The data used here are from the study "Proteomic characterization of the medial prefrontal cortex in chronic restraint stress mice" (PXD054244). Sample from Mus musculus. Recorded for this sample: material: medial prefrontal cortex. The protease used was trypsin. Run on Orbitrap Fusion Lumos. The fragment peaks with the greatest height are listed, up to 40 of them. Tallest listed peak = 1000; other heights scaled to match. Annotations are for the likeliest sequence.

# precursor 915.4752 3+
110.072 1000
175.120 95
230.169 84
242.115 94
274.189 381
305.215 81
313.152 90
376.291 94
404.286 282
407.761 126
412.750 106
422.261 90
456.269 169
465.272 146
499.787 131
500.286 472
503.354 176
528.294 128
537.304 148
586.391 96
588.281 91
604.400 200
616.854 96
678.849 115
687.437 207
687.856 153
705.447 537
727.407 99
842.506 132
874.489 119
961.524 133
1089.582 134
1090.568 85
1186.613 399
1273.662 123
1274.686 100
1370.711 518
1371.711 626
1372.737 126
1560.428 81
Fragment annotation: {"y(1)": 175.120, "y(2)": 274.189, "y(4)": 500.286, "y(6)": 727.407, "y(7)": 874.489, "y(8)": 961.524, "y(10)": 1089.582, "y(11)": 1186.613, "y(12)": 1273.662, "y(13)": 1370.711, "b(1)": 404.286, "b(2)": 503.354, "b(3)": 604.400, "b(4)": 705.447, "b(5)": 842.506, "b(6)²⁺": 465.272, "b(8)²⁺": 537.304, "b(10)²⁺": 687.856, "b(3)-H2O": 586.391, "b(4)-H2O": 687.437, "b(5)-H2O²⁺": 412.750, "b(6)-H2O²⁺": 456.269, "b(7)-H2O²⁺": 499.787, "b(8)-H2O²⁺": 528.294, "b(10)-H2O²⁺": 678.849, "a(1)": 376.291, "internal SPG": 242.115, "internal SPGA": 313.152, "internal PGASFQ": 588.281, "H immonium": 110.072, "cleaved tag": 305.215, "y(13)+i": 1371.711}
Best match: (tmtpro)-VVTTHSSGWDPSPGASFQVPEVR
Confidence in the match: 0.99
Mods: a TMTpro tag on the N-terminus
Explained intensity: 90%
Bond coverage: 17 of 22
Stretches of unproven order: S7-G8, W9-D10, G14-A15, Q18-V19, P20-E21